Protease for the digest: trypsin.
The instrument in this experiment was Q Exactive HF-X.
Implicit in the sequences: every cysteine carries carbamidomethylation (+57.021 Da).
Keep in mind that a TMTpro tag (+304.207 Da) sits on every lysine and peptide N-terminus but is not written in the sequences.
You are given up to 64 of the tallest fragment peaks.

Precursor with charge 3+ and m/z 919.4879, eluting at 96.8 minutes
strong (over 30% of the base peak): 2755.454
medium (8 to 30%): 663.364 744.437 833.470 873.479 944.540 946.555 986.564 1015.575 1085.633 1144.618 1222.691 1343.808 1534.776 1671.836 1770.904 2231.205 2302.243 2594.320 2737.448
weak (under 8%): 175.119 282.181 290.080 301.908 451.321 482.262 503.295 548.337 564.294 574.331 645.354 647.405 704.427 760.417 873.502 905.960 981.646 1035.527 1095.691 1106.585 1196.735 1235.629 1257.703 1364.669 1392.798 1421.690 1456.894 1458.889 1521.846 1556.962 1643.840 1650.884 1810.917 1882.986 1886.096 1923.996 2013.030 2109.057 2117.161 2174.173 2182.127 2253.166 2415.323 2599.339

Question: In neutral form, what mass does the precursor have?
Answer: Neutral mass: 2755.442 Da; formula: (m/z − 1.00728) × 3.

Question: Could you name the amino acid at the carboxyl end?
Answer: Arginine, i.e. R.

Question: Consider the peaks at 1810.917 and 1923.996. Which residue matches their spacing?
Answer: The observed gap, 113.079, agrees with the residue mass of leucine or isoleucine (L/I), 113.084.

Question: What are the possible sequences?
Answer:
* TAAVGEICEEGLHVLEGLAASGLR (99%)

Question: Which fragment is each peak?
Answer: y1 = 175.119, y5 = 503.295, y6 = 574.331, y8 = 744.437, y9 = 873.479, y10 = 986.564, y11 = 1085.633, y12 = 1222.691, y14 = 1392.798, y15 = 1521.846, y16 = 1650.884, y17 = 1810.917, y17(2+) = 905.960, y18 = 1923.996, b3 = 548.337, b4 = 647.405, b5 = 704.427, b6 = 833.470, b7 = 946.555, b8 = 1106.585, b9 = 1235.629, b10 = 1364.669, b11 = 1421.690, b12 = 1534.776, b13 = 1671.836, b14 = 1770.904, b16 = 2013.030, b17(2+) = 1035.527, a13 = 1643.840, int(CE) = 290.080

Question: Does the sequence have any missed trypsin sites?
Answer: There are none.

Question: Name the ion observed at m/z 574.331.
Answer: For m/z 574.331, the assignment is y6: the last 6 residues (AASGLR), charge 1+.

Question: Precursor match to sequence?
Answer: Referenced to the computed m/z of 919.4906, the error is -2.9 ppm.

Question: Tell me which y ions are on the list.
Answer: y1, y5, y6, y8, y9, y10, y11, y12, y14, y15, y16, y17 and y18.